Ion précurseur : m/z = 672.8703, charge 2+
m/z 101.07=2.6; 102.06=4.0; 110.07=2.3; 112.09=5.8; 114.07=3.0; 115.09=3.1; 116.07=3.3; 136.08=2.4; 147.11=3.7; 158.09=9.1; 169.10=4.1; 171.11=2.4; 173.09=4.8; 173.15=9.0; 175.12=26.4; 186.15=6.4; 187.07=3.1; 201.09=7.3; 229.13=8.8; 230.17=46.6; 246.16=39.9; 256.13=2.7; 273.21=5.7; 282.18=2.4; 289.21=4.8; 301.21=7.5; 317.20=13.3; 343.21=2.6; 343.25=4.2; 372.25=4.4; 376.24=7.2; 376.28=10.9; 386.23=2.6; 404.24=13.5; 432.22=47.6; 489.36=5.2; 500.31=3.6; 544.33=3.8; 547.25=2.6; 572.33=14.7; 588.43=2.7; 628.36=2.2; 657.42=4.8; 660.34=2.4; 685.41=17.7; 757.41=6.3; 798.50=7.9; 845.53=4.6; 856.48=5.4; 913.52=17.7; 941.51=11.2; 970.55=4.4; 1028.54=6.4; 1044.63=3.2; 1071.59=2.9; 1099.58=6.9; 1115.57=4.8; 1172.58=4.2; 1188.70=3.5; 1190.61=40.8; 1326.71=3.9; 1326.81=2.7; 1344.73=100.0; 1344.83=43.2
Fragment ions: 102.06 [imm. E], 112.09 [imm. R-NH3], 158.09 [y1-NH3], 175.12 [y1], 229.13 [y2-NH3], 230.17 [cleaved tag], 246.16 [y2], 256.13 [int(SPA)], 282.18 [int(PAL)], 289.21 [a1], 317.20 [b1], 376.24 [a2], 386.23 [b2-H2O], 404.24 [b2], 432.22 [y4], 544.33 [a4], 547.25 [y5], 572.33 [b4], 657.42 [a5], 660.34 [y6], 685.41 [b5], 798.50 [b6], 913.52 [b7], 941.51 [y9], 970.55 [b8], 1028.54 [y10], 1071.59 [a9], 1099.58 [b9], 1344.73 [precursor]
Candidate sequences: {"(+229.16)-SSPALLDGEAR": "confident"}
Molecular formula: C54[13C]4H98N15[15N]O20
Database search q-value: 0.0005
Source protein: NAD-glutamate dehydrogenase (gudB, Q0KBX7)
Residues: 1235-1245
Organism: Cupriavidus necator

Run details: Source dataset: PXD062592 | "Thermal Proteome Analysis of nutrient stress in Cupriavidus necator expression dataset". Sampled organism(s): Cupriavidus necator H16. Sample conditions: strain: H16; material: cells. Protease for the digest: trypsin. Acquired on Q Exactive. Fragments with a clear isotope pattern were recalculated as singly charged ions.